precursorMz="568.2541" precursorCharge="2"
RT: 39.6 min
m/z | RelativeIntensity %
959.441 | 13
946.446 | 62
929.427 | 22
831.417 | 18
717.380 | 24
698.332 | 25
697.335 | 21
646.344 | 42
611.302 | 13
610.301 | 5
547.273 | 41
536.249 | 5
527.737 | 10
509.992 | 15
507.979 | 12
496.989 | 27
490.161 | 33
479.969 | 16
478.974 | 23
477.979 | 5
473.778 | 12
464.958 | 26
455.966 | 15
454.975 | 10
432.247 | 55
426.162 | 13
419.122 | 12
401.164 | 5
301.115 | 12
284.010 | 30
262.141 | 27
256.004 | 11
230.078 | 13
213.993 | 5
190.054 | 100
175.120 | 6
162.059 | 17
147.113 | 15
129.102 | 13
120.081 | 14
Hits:
1) [Acetyl]-M[Oxidation]DNAVDGLDK (99%)
Chemical formula: C45H74N12O20S; Error: +6.5 ppm; Intensity explained: 63%; Backbone bonds with an ion: 8 of 9; Source protein: Phosphatase and actin regulator 2 (PHACTR2, O75167); Species: Homo sapiens; Precursor neutral mass: 1134.494 Da; Residues the ladder does not order: G7-L8
Fragment assignments:
ion	m/z
y1	147.113
y2	262.141
y4	432.247
y5	547.273
y6	646.344
y7	717.380
y8	831.417
y9	946.446
b1	190.054
b3	419.122
b4	490.161
y1-H2O	129.102
y9-NH3	929.427
b4-CH4SO	426.162
a1	162.059
p-CH4SO++	536.249
internal DN	230.078
internal DNA	301.115
internal DGLD	401.164

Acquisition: The sample under study is from Homo sapiens. Protein digestion was performed with trypsin. The method of fragmentation was HCD.